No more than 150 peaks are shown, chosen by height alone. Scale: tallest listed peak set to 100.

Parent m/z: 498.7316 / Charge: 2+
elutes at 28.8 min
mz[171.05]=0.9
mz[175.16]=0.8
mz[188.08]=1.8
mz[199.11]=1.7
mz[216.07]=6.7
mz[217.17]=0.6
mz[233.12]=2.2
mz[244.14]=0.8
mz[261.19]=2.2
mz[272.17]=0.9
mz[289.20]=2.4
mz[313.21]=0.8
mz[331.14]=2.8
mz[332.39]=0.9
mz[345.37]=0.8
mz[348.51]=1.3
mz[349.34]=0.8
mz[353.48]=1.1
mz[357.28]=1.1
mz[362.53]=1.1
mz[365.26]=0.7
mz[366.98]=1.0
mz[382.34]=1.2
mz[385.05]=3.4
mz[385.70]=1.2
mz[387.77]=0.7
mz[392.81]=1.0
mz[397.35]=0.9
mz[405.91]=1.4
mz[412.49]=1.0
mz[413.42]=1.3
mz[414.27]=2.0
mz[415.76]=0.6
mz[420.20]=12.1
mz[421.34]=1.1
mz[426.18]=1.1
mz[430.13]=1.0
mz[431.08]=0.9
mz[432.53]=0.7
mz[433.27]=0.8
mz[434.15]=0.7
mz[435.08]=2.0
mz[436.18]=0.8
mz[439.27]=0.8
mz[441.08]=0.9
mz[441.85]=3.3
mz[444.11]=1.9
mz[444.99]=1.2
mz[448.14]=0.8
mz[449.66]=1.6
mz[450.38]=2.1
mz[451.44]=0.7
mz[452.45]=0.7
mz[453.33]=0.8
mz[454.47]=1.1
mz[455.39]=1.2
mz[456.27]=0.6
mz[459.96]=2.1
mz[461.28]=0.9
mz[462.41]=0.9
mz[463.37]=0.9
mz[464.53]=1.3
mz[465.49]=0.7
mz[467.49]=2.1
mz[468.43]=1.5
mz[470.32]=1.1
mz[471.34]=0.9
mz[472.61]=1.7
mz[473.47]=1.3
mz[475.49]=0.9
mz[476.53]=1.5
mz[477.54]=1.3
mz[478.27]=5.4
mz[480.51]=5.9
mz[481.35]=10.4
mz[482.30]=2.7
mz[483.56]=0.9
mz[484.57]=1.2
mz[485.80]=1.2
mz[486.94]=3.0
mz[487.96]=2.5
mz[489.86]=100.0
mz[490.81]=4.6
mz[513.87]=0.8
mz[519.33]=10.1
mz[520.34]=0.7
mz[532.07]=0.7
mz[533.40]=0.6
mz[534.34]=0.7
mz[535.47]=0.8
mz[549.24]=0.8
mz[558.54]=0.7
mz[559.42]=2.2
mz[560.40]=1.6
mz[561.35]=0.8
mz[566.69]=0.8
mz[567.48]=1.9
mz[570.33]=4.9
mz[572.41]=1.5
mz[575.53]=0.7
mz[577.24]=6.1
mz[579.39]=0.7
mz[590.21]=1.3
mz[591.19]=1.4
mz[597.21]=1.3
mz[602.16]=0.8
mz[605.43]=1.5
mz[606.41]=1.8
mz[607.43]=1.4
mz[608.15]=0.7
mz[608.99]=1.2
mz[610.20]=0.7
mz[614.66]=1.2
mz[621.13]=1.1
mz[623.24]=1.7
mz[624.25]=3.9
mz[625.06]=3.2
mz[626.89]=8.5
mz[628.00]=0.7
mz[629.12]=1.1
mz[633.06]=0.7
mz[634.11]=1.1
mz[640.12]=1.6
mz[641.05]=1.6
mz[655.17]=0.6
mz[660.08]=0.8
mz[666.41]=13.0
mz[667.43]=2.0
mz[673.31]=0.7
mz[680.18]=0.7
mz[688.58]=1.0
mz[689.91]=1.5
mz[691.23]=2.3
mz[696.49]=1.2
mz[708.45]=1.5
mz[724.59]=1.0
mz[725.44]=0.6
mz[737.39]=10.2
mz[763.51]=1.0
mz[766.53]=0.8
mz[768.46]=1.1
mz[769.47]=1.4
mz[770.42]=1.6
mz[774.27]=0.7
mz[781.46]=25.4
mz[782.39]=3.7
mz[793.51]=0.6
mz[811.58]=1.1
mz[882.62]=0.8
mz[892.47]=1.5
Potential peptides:
1. NTDFVMNR (99%)
Mods: none | Formula: C41H65N13O14S | Theoretical neutral mass: 995.4495 Da | Share of listed intensity explained: 50% | Bonds covered: 6 of 7 | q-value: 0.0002
Assignments: 289.20 [y2], 420.20 [y3], 519.33 [y4], 666.41 [y5], 781.46 [y6], 441.85 [y7^2], 216.07 [b2], 331.14 [b3], 478.27 [b4], 577.24 [b5], 559.42 [b5-H2O], 691.23 [b6-NH3], 489.86 [prec-H2O^2], 421.34 [y3 iso1], 520.34 [y4 iso1], 667.43 [y5 iso1], 782.39 [y6 iso1]

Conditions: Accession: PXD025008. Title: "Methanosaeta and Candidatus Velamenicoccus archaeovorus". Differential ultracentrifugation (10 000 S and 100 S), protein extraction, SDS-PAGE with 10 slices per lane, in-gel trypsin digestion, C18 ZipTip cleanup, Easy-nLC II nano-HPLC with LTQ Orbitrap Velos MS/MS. Sample conditions: run type: fraction series; organism: Methanosaeta and Candidatus Velamenicoccus archaeovorus (enrichment culture); material: cells; medium: methanogenic medium with limonene as carbon source; extract: 10 000 S pellet (10kS cells); fraction: gel slice 02. Digested with trypsin. Instrument and fragmentation method: LTQ Orbitrap Velos, CID. Fragment m/z values are accurate only to about 0.5.